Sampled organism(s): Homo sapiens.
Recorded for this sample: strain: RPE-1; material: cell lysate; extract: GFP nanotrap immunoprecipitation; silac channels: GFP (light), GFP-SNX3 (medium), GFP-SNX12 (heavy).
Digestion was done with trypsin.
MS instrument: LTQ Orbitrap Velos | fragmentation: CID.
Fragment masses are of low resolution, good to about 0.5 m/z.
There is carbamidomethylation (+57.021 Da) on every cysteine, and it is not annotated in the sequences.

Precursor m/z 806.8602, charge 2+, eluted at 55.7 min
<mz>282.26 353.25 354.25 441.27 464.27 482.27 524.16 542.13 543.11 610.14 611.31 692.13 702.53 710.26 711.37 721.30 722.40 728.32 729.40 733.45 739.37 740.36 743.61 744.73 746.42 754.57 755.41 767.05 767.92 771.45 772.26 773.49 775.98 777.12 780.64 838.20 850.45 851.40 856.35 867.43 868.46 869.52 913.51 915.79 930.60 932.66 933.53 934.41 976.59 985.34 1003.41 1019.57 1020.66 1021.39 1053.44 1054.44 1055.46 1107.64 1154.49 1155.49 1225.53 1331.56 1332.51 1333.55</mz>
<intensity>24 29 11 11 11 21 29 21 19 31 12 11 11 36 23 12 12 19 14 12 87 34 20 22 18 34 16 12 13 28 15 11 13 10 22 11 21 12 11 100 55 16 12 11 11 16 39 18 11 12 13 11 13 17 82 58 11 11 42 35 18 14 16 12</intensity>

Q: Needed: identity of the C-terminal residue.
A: The residue is arginine (R).

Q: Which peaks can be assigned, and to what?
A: 282.26 [y2]; 353.25 [y3]; 464.27 [y4-H2O]; 482.27 [y4]; 542.13 [b5-H2O]; 610.14 [y5]; 611.31 [y5 iso1]; 728.32 [b6-H2O]; 739.37 [y6]; 740.36 [y6 iso1]; 746.42 [b6]; 850.45 [y7-NH3]; 851.40 [y7-NH3 iso1]; 856.35 [b7-H2O]; 867.43 [y7]; 868.46 [y7 iso1]; 985.34 [b8-H2O]; 1003.41 [b8]; 1053.44 [y8]; 1054.44 [y8 iso1]; 1154.49 [y9]; 1155.49 [y9 iso1]; 1225.53 [y10]; 1331.56 [b11]

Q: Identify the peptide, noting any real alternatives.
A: EEEATWQEQEAPR[Label:13C(6)15N(4)] (high, 99%)

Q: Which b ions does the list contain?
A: b6, b8 and b11.

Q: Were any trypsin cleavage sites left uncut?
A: Zero.